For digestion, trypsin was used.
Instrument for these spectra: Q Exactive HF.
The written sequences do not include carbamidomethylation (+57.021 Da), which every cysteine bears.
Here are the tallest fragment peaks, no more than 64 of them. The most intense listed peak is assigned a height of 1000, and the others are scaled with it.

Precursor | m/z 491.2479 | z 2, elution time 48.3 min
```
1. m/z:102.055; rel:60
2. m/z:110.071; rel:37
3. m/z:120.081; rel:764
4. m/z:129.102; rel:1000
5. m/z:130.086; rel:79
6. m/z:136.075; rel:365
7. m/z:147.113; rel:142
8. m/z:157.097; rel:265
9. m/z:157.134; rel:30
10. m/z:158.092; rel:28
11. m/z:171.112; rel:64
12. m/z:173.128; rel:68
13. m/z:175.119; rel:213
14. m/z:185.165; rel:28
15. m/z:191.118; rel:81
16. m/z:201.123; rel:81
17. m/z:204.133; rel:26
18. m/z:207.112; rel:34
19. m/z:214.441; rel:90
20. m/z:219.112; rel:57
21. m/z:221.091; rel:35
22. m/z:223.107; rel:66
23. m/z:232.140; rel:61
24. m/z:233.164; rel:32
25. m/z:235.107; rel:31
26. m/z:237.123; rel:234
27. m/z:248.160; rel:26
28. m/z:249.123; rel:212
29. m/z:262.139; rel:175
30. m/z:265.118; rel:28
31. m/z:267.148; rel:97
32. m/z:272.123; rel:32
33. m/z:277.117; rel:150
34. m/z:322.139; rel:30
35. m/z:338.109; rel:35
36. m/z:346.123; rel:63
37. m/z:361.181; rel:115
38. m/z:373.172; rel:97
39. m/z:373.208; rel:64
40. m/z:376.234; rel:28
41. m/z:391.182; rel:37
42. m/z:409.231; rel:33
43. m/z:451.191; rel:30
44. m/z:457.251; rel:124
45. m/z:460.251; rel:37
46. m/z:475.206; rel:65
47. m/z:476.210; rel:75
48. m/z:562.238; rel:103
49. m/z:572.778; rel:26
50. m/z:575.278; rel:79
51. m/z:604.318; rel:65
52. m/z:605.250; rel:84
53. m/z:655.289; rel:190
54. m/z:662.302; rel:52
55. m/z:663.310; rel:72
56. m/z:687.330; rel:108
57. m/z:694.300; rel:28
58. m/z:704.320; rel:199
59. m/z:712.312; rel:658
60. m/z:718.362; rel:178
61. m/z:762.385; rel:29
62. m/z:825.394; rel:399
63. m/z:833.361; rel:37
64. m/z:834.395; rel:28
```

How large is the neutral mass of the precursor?
By the relation M = (m/z − 1.00728) × 2, M is 980.481 Da.

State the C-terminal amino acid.
Lysine, i.e. K.

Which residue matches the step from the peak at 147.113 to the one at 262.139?
The gap equals 115.026 and corresponds to aspartate (D), which has a residue mass of 115.027.

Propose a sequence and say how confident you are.
GVLGYTEDK [high, 99%]

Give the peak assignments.
102.055,immonium E
129.102,a2
130.086,y1-NH3
136.075,immonium Y
147.113,y1
157.097,b2
171.112,LG internal
221.091,GY internal
237.123,YT-CO internal
262.139,y2
265.118,YT internal
322.139,GYT internal
346.123,TED internal
373.172,y3-H2O
391.182,y3
475.206,y4-NH3
655.289,y5
694.300,y6-H2O
712.312,y6
825.394,y7

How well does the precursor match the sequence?
Against the calculated m/z of 491.2480, the error is -0.2 ppm.

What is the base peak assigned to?
The peak at m/z 129.102 belongs to a2, i.e. the first 2 residues (GV), charge 1+, minus CO.

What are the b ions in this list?
b2.